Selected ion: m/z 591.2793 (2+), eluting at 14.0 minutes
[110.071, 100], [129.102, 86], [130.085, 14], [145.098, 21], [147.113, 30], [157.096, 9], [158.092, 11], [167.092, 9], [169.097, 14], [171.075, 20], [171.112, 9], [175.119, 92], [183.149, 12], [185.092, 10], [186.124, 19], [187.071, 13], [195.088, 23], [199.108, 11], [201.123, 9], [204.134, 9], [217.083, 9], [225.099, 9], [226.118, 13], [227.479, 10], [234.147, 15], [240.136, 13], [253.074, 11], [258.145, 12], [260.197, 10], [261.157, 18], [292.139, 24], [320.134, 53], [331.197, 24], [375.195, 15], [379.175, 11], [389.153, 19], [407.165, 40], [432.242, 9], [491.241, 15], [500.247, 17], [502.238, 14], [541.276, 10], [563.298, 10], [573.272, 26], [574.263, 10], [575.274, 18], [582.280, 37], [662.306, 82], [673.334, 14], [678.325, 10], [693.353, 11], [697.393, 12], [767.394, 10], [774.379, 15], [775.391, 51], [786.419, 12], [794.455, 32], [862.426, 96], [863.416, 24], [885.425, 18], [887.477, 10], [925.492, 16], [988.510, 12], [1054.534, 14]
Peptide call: (pyro)-QAHSLSAEAER, very strong
Formula: C48H76N16O19; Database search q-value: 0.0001; Protein: Laminin subunit beta-2 (LAMB2, E1BDK6); Protein positions: 1339-1349; Taxon: Bos taurus; Stretches of unproven order: Q1-A2, A9-E10
Peak identities: 110.071 -> H immonium, 158.092 -> y1-NH3, 175.119 -> y1, 201.123 -> int SL, 225.099 -> int HS, 292.139 -> a3, 320.134 -> b3, 375.195 -> y3, 389.153 -> b4-H2O, 407.165 -> b4, 491.241 -> y9-H2O++, 500.247 -> y9++, 502.238 -> b5-H2O, 575.274 -> y5, 582.280 -> prec-H2O++, 662.306 -> y6, 678.325 -> b7, 775.391 -> y7, 862.426 -> y8

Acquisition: Sample origin: Bos taurus. Sample conditions: strain: Holstein; material: rumen epithelium. The enzyme used for digestion was trypsin. Instrument = Q Exactive HF; fragmentation = HCD.